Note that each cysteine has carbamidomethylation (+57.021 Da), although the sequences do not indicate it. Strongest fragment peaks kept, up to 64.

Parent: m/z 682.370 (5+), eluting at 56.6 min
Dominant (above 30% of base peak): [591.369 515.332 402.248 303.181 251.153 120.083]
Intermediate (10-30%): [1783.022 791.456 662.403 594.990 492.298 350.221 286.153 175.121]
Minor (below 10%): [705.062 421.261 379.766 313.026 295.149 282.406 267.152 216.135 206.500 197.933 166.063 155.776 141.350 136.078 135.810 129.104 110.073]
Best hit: IHVAAVAQ(+0.98)MDFISKNFVYRTLPFDQLVQR
Confidence: 0.70
Other possibilities: IHVAAVAQMDFISKN(+0.98)FVYRTLPFDQLVQR 0.10; IHVAAVAQMDFISKNFVYRTLPFDQ(+0.98)LVQR 0.05
Protein: tRNA wybutosine-synthesizing protein 5 (TYW5, A2RUC4)
Neutral mass: 3406.814 Da
Peak assignments under the best match: y3 402.248, b2 251.153, y4 515.332, b6 591.369, y2 303.181, Imm-F 120.083, y1 175.121, b5 492.298, b7 662.403, b3 350.221, y2-NH3 286.153, b8 791.456, b4 421.261, Imm-Y 136.078, Imm-H 110.073, internal-SK 216.135

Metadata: The sample analysed here came from Homo sapiens. Digestion enzyme: trypsin. MS2 fragmentation method: HCD.